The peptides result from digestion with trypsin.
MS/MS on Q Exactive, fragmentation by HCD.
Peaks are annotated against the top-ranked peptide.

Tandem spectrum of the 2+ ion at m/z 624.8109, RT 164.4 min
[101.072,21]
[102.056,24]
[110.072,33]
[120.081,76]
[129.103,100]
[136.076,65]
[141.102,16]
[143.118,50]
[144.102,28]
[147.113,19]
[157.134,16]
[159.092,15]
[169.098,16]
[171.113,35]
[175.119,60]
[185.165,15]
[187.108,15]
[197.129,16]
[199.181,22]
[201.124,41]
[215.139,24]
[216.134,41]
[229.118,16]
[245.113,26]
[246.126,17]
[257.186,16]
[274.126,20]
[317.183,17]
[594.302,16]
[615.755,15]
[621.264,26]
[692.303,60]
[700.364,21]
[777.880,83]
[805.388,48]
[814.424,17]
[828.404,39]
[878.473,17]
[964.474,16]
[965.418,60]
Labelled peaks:
  175.119 y(1) +R
  621.264 y(5)
  692.303 y(6) +A
  805.388 y(7) +L
  965.418 y(8) +C(cam)
  171.113 b(2) +GL
  143.118 a(2)
  102.056 immonium E
Top hit: GLIC(cam)LAMEGER
Confidence in the match: 0.99
Elemental formula: C51H89N15O17S2
Precursor mass error: +5.6 ppm
Share of listed intensity explained: 28%
Bond coverage: 6 of 10
Measured neutral mass: 1247.607 Da
Order taken from the database: G1-L2, M7-E10